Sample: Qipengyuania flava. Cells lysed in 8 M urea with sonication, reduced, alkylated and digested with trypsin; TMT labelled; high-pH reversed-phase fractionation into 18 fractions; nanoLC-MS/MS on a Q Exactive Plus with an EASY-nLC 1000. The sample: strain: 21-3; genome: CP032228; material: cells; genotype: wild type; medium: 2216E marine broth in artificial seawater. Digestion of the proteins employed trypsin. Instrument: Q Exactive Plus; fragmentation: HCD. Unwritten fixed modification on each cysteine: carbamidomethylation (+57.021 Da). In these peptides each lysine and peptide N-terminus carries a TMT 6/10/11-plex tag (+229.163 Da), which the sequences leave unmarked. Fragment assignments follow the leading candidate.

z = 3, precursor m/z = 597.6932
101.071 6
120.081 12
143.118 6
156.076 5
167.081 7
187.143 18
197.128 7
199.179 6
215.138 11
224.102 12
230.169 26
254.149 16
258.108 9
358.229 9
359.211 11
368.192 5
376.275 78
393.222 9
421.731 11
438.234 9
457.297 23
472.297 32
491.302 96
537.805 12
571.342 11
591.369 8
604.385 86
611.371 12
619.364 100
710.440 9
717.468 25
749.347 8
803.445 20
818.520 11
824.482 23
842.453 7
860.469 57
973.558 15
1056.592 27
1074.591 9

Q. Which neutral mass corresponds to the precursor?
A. Applying (m/z − 1.00728) × 3 yields 1790.058 Da.

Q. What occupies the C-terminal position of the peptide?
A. The residue is lysine (K).

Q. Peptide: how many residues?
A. It has 12 residues.

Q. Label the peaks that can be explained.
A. y1 +K 376.28; y2 +D 491.30; y3 +L 604.39; y4 +L 717.47; y5 +T 818.52; b1 +E 359.21; b2 +L 472.30; b3 +F 619.36; b5 +PS 803.45; b6 +G 860.47; b7 +L 973.56; b8 +T 1074.59; y6-H2O++ 457.30; b6-H2O 842.45; b8-H2O 1056.59; a3 591.37; internal LT-CO 187.14; internal LT-H2O 197.13; internal LT 215.14; immonium F 120.08; tag ion 230.17

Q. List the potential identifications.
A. ELFPSGLTLLDK
Match probability: 0.99